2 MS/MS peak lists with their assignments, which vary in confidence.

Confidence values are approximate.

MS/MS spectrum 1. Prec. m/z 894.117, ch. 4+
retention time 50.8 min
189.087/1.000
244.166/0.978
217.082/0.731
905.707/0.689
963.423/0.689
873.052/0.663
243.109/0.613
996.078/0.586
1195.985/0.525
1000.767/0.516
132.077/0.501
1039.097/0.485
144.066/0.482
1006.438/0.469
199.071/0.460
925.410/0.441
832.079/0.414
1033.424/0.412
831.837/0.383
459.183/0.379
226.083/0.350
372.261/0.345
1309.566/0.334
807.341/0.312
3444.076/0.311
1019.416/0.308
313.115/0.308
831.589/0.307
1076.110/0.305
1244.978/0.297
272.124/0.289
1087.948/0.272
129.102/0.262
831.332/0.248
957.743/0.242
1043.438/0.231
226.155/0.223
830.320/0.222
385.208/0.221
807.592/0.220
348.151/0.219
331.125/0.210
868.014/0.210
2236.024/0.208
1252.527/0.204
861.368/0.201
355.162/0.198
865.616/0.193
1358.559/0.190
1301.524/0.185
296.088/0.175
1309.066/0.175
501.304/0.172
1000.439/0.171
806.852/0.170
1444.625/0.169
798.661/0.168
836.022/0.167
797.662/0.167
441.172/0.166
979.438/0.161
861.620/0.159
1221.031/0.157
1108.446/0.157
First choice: no reliable match

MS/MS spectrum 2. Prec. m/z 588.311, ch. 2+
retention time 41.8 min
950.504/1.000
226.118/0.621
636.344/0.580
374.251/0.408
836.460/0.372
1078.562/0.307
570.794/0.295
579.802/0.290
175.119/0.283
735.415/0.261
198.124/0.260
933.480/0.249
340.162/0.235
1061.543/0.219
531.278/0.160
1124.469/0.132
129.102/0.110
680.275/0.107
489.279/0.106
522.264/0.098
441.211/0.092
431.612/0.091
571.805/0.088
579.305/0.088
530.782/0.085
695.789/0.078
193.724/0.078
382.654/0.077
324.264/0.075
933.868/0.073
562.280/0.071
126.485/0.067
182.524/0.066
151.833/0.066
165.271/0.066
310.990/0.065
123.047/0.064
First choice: PQNTVFDAKR
Est. probability: 99%
Elemental formula: C51H82N16O16
Termini: one end was not made by the enzyme
Marked peaks: 175.119 is y1; 198.124 is a2; 226.118 is b2; 340.162 is b3; 374.251 is y3; 441.211 is b4; 489.279 is y4; 522.264 is b5-H2O; 530.782 is y9-H2O++; 579.305 is p-H2O++; 579.802 is p-NH3++; 636.344 is y5; 735.415 is y6; 836.460 is y7; 933.480 is y8-NH3; 950.504 is y8; 1061.543 is y9-NH3; 1078.562 is y9

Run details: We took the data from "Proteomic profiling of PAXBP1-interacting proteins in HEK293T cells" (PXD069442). Sample species: Homo sapiens. Coomassie-stained gel slices destained, reduced (DTT), alkylated (iodoacetamide), trypsin-digested overnight; peptides on Acclaim PepMap C18 nano-column, EASY-nLC 1200, Orbitrap Exploris 480 with FAIMS (CV -45 V), DDA, HCD NCE 29%. Proteolysis: trypsin. Ion dissociation was performed by HCD.